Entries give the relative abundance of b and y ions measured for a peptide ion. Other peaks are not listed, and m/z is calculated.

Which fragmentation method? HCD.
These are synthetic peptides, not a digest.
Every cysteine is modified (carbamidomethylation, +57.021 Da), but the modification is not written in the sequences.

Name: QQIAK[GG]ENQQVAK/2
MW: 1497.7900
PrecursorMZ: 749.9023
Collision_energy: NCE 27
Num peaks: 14
147.11 16 y1+
218.15 53 y2+
257.12 42 b2+
317.22 16 y3+
370.21 18 b3+
529.78 17 y8++
565.30 36 y9++
573.34 12 y5+
621.84 32 y10++
687.38 38 y6+
816.42 100 y7+
1058.56 58 y8+
1129.60 98 y9+
1242.68 58 y10+

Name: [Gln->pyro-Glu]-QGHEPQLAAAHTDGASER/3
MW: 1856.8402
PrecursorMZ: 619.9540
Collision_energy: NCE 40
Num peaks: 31
175.12 17 y1+
304.16 2 y2+
306.12 100 b3+
330.64 3 b6++
387.18 4 b7++
391.19 3 y3+
422.70 1 b8++
435.16 50 b4+
436.70 10 y8++
462.23 2 y4+
472.22 2 y9++
507.73 2 y10++
519.25 60 y5+
532.22 4 b5+
543.25 3 y11++
599.79 3 y12++
634.28 21 y6+
660.27 19 b6+
712.35 5 y14++
735.33 39 y7+
773.36 9 b7+
844.39 7 b8+
845.40 3 y16++
872.39 17 y8+
915.43 5 b9+
943.42 12 y9+
986.47 3 b10+
1014.46 13 y10+
1085.50 13 y11+
1198.58 8 y12+
1326.64 1 y13+

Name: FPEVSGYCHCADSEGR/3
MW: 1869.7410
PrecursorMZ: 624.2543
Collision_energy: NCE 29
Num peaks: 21
175.12 2 y1+
232.14 10 y2+
245.13 19 b2+
374.17 13 b3+
397.66 2 y7++
448.22 15 y4+
466.19 13 y8++
473.24 8 b4+
546.20 12 y9++
563.24 12 y5+
619.24 2 b10++
627.73 8 y10++
634.28 21 y6+
656.25 31 y11++
699.76 98 y12++
749.30 85 y13++
794.31 27 y7+
813.82 100 y14++
862.34 46 y15++
931.37 10 y8+
1091.40 6 y9+

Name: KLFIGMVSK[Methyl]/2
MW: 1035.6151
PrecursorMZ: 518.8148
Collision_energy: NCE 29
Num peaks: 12
161.13 2 y1+
242.19 9 b2+
248.16 5 y2+
347.23 3 y3+
389.25 4 b3+
478.27 3 y4+
502.34 4 b4+
535.29 25 y5+
648.37 24 y6+
789.47 2 b7+
795.44 100 y7+
908.53 52 y8+

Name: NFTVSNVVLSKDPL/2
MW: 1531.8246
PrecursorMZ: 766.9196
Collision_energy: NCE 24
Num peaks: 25
229.15 100 y2+
262.12 28 b2+
344.18 20 y3+
363.17 12 b3+
462.23 4 b4+
472.28 16 y4+
549.27 3 b5+
559.31 31 y5+
636.36 3 y12++
652.85 7 b12++
663.31 2 b6+
672.39 21 y6+
701.37 5 b13++
762.38 15 b7+
771.46 26 y7+
861.45 8 b8+
870.53 5 y8+
974.53 6 b9+
984.57 6 y9+
1061.56 4 b10+
1071.60 24 y10+
1170.67 11 y11+
1189.66 3 b11+
1271.72 18 y12+
1304.68 48 b12+

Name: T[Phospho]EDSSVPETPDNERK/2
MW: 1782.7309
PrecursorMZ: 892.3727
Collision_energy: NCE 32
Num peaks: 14
303.21 2 y2+
543.26 13 y9++
546.30 5 y4+
592.80 2 y10++
679.83 5 y12++
737.34 2 y13++
758.38 13 y6+
801.87 1 y14++
859.43 8 y7+
988.47 3 y8+
1085.52 100 y9+
1184.59 5 y10+
1271.62 3 y11+
1358.65 4 y12+

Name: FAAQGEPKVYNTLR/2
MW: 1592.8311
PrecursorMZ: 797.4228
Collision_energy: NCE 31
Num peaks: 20
175.12 9 y1+
219.11 26 b2+
290.15 9 b3+
418.21 6 b4+
495.79 14 y8++
503.29 3 y4+
588.82 6 y10++
604.27 9 b6+
652.85 11 y11++
666.36 17 y5+
688.37 40 y12++
723.89 14 y13++
765.43 11 y6+
893.52 3 y7+
928.49 3 b9+
990.57 100 y8+
1119.62 9 y9+
1176.64 34 y10+
1304.70 6 y11+
1375.73 6 y12+

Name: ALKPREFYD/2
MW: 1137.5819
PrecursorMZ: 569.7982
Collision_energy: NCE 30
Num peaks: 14
134.04 3 y1+
185.13 8 b2+
297.11 6 y2+
421.75 2 b7++
477.74 33 y7++
503.28 7 b8++
534.28 4 y8++
695.42 2 b6+
729.32 1 y5+
826.37 100 y6+
842.49 6 b7+
954.47 25 y7+
1005.55 2 b8+
1067.55 1 y8+

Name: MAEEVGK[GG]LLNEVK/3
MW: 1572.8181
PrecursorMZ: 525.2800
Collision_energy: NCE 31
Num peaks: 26
147.11 30 y1+
203.08 48 b2+
246.18 32 y2+
301.68 3 y5++
332.13 16 b3+
358.22 2 y6++
375.22 11 y3+
430.20 3 b7++
461.17 24 b4+
479.29 10 y7++
489.27 66 y4+
507.80 27 y8++
557.33 32 y9++
560.24 15 b5+
602.35 83 y5+
617.26 6 b6+
621.86 10 y10++
686.38 21 y11++
715.43 100 y6+
721.90 49 y12++
859.40 5 b7+
957.57 13 y7+
972.48 5 b8+
1014.59 59 y8+
1113.66 14 y9+
1242.71 5 y10+

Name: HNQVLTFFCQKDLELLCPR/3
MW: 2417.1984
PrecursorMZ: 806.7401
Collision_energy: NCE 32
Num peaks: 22
175.12 20 y1+
252.11 40 b2+
272.17 20 y2+
380.17 16 b3+
432.20 15 y3+
479.24 28 b4+
545.29 14 y4+
592.32 15 b5+
658.37 48 y5+
693.37 14 b6+
759.86 11 b12++
787.41 46 y6+
840.44 22 b7+
900.50 54 y7+
913.95 35 y14++
970.49 26 y15++
987.50 18 b8+
1015.52 100 y8+
1020.03 16 y16++
1143.62 34 y9+
1271.68 27 y10+
1431.71 23 y11+

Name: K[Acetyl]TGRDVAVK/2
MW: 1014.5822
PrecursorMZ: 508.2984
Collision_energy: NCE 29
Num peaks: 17
147.11 86 y1+
246.18 34 y2+
272.16 4 b2+
300.66 1 b5++
317.22 13 y3+
329.18 3 b3+
350.19 12 b6++
385.71 26 b7++
416.29 16 y4+
435.25 6 b8++
485.28 2 b4+
600.31 27 b5+
699.38 16 b6+
744.44 7 y7+
770.42 99 b7+
845.48 10 y8+
869.48 100 b8+

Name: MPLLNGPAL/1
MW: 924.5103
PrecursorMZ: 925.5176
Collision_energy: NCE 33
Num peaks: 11
203.14 3 y2+
229.10 16 b2+
300.19 41 y3+
342.18 100 b3+
357.21 21 y4+
455.27 23 b4+
471.26 10 y5+
569.31 22 b5+
584.34 5 y6+
626.33 14 b6+
794.48 10 y8+